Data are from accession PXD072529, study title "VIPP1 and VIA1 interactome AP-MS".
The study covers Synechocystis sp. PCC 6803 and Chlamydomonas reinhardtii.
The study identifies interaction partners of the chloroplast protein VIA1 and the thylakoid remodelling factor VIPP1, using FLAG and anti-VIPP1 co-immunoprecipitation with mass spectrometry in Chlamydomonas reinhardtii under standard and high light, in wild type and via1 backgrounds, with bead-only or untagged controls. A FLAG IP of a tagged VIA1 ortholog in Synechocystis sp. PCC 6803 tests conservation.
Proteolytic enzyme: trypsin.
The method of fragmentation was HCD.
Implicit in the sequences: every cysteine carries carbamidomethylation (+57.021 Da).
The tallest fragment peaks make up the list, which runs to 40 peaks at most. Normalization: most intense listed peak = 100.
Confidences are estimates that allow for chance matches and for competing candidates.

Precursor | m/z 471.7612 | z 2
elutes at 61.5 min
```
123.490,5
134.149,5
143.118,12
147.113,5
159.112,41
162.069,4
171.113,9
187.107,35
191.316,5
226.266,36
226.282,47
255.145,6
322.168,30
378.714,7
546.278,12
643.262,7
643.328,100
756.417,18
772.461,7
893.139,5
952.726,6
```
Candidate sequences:
1) SVLPANWR (very likely, 90%)
Chemical formula: C43H67N13O11
Monoisotopic mass: 941.5083 Da
Mass error: -0.5 ppm
Cleavages seen: 3 of 7
Precursor neutral mass: 941.508 Da
Peak identities: 159.112 (a2), 187.107 (b2), 322.168 (y5++), 378.714 (y6++), 546.278 (y4), 643.328 (y5), 756.417 (y6)